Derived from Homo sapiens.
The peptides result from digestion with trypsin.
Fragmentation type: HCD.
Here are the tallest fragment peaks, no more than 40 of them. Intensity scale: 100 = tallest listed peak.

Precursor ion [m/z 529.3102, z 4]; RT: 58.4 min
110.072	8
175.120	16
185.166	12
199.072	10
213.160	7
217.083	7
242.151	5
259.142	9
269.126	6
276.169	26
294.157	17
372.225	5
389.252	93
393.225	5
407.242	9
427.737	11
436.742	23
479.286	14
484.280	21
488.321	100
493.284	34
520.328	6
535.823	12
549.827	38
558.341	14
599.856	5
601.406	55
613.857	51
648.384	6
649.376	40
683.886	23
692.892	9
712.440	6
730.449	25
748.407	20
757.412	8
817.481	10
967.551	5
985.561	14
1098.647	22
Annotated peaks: 175.12 -> y1; 276.17 -> y2; 389.25 -> y3; 488.32 -> y4; 601.41 -> y5; 730.45 -> y6; 817.48 -> y7; 294.16 -> b3; 407.24 -> b4; 520.33 -> b5; 648.38 -> b6; 393.23 -> b7++; 436.74 -> b8++; 985.56 -> b9; 493.28 -> b9++; 1098.65 -> b10; 549.83 -> b10++; 613.86 -> b11++; 649.38 -> b12++; 692.89 -> b13++; 757.41 -> b14++; 259.14 -> y2-NH3; 372.23 -> y3-NH3; 712.44 -> y6-H2O; 427.74 -> b8-H2O++; 967.55 -> b9-H2O; 484.28 -> b9-H2O++; 683.89 -> b13-H2O++; 748.41 -> b14-H2O++; 185.17 -> int(LV-CO); 199.07 -> int(SE-H2O); 213.16 -> int(LV); 217.08 -> int(SE); 242.15 -> int(LQ); 110.07 -> Imm-H
Match: GVHILQHSLIQASELVLTR
Reliability: confident
Mods: none | Formula: C94H160N28O27 | Theoretical neutral mass: 2113.2008 Da | Protein: KICSTOR complex protein kaptin (KPTN, Q9Y664)